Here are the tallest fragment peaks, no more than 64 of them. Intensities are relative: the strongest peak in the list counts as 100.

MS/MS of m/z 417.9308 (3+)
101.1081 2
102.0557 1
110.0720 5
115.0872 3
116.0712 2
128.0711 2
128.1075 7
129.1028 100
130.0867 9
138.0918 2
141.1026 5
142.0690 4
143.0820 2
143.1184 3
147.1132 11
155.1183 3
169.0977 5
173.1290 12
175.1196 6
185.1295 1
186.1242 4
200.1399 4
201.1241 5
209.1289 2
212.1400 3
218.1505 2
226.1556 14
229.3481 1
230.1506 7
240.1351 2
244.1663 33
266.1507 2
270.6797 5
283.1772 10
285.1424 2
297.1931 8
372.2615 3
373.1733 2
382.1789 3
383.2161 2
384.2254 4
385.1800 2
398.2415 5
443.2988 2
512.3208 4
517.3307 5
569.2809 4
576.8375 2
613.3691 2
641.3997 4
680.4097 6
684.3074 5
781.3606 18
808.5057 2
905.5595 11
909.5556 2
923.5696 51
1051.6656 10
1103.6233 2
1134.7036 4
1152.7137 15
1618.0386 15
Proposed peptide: VTKPK[+57.0215]TPAKPK (likely, 75%)
Measured neutral mass: 1250.771 Da
Marked peaks:
101.1081,immonium K
129.1028,y1-H2O+
130.0867,y1-NH3+
147.1132,y1+
173.1290,a2+
201.1241,b2+
226.1556,y2-H2O+
244.1663,y2+
270.6797,y5++
297.1931,b5-H2O++
372.2615,y3+
384.2254,int(PK[+57.0215]T)
398.2415,int(TPAK)
443.2988,y4+
512.3208,int(TKPK[+57.0215])
517.3307,y9-H2O++
641.3997,y6+
680.4097,int(PK[+57.0215]TPAK)
808.5057,y7-H2O+
905.5595,y8-H2O+
923.5696,y8+
1051.6656,y9+
1134.7036,y10-H2O+
1152.7137,y10+

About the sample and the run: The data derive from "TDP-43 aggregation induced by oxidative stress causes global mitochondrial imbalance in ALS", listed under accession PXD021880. This one is from Mus musculus. The protease here was trypsin. Instrument used: Q Exactive HF. These are deconvoluted peaks, so an ion of higher charge, the precursor included, can appear at its 1+ m/z.